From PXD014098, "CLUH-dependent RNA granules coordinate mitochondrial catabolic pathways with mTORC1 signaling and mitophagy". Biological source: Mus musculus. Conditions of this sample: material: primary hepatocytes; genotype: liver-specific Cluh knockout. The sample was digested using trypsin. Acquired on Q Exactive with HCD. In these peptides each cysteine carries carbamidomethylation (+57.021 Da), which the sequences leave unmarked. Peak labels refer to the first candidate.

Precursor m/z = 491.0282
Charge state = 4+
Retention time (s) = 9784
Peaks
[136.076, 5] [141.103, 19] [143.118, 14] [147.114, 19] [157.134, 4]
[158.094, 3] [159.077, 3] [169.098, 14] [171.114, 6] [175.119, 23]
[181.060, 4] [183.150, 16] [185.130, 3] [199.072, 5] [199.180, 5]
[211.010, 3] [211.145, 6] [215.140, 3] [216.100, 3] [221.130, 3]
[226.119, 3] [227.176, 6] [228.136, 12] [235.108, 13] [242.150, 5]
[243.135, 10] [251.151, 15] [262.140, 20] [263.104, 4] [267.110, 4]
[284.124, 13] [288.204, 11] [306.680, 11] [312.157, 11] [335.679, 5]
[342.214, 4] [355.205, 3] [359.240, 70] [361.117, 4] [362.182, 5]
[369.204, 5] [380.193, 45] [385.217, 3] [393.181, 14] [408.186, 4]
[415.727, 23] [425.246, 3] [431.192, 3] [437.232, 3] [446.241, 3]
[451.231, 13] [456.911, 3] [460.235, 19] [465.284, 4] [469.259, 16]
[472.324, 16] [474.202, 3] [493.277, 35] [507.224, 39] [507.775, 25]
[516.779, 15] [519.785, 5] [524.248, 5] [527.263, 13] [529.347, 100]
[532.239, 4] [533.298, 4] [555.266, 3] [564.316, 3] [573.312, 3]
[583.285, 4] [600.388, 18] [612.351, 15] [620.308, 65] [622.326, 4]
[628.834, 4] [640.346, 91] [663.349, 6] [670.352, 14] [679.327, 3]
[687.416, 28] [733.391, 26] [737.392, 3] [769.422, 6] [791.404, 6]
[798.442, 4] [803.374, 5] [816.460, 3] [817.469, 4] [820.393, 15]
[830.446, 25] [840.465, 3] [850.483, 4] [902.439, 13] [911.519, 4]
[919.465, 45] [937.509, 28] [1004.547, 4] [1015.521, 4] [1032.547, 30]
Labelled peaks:
136.076  imm Y
158.094  y1-17
175.119  y1
216.100  internal SAG
242.150  b2
288.204  y2
312.157  b3-17
342.214  y3-17
359.240  y3
451.231  b8-18^2
460.235  b8^2
472.324  y4
507.775  b9-18^2
516.779  b9^2
529.347  y5
564.316  b10-18^2
583.285  b5-17
600.388  y6
628.834  b11-18^2
687.416  y7
798.442  y8-18
803.374  b7-17
816.460  y8
820.393  b7
902.439  b8-17
919.465  b8
1015.521  b9-17
1032.547  b9
Assignment: QISRDYGVLLESAGIALR
Estimated confidence: 0.99
Mods: none; Chemical formula: C86H145N25O27; Calculated mass: 1960.0742 Da; Precursor error: +4.8 ppm; Share of listed intensity explained: 38%; Source protein: Thioredoxin-dependent peroxide reductase, mitochondrial (Prdx3, P20108); Location: 168-185; Measured neutral mass: 1960.084 Da; Stretches of unproven order: Q1-I2, S3-G7